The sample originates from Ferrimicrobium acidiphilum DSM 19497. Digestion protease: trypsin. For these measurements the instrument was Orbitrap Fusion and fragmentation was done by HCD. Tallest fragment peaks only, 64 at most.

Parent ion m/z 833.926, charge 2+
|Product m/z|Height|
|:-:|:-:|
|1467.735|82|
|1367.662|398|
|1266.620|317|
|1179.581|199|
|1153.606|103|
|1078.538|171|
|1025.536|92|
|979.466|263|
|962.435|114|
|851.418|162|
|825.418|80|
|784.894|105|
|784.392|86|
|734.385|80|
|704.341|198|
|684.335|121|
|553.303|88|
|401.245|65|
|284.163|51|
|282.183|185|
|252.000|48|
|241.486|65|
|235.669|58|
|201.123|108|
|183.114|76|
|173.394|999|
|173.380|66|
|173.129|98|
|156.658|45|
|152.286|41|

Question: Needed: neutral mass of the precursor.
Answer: The m/z less the proton mass (1.00728), all multiplied by 2, is 1665.837 Da.

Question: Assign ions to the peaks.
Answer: y6 704.341, y7 +F 851.418, y8 +Q 979.466, y9 +V 1078.538, y10 +T 1179.581, y11 +S 1266.620, y12 +T 1367.662, y12++ 684.335, y14++ +TV 784.392, b2 +VT 201.123, b4 +VT 401.245, y8-NH3 962.435, b2-H2O 183.114, b3-H2O 282.183, a2 173.129, prec-NH3++ 825.418, y14++ isotope 784.894

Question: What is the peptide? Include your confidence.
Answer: VTVTSTVQFSHFGEK
Probability correct: 99%
Other candidates: none close

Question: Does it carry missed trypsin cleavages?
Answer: None were missed.